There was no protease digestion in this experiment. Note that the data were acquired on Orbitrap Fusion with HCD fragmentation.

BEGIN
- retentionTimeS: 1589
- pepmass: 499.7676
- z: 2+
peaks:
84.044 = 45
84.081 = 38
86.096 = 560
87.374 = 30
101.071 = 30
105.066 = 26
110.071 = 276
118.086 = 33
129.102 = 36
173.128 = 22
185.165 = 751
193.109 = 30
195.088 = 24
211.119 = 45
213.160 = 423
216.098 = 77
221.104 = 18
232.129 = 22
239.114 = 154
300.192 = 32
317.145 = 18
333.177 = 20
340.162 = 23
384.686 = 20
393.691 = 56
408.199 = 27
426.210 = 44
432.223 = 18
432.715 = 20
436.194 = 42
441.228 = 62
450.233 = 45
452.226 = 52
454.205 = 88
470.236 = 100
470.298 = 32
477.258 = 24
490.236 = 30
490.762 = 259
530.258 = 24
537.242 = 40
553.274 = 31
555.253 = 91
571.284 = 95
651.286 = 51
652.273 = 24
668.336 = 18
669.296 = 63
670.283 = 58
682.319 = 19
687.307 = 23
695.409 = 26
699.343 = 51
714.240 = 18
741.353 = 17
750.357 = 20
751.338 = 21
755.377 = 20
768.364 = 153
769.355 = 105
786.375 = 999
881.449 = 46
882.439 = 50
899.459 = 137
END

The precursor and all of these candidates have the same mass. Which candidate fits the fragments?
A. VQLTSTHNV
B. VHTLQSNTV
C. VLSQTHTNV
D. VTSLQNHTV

Pick C, VLSQTHTNV. Matched b and y fragment ions: 7 for A, 6 for B, 14 for C and 6 for D.

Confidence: 0.99
Peak labels: y7 = 786.375; a2 = 185.165; immonium L/I = 86.096; b2 = 213.160; immonium H = 110.071; precursor-18^2 = 490.762; TH internal = 239.114; y7-18 = 768.364; y8 = 899.459; y7-17 = 769.355; y4 = 470.236; y5 = 571.284; SQTH internal = 454.205; SQ internal = 216.098; b8^2 = 441.228; y7^2 = 393.691; y4-18 = 452.226; y6 = 699.343; y8-17 = 882.439; b8 = 881.449; y8^2 = 450.233; TH-28 internal = 211.119; immonium Q-17 = 84.044; y1 = 118.086; b3 = 300.192; y5-18 = 553.274; immonium Q = 101.071; THT internal = 340.162; y2 = 232.129; b8-17^2 = 432.715; y7-18^2 = 384.686; y3 = 333.177; y6-17 = 682.319; SQT internal = 317.145; b8-18^2 = 432.223; TH-18 internal = 221.104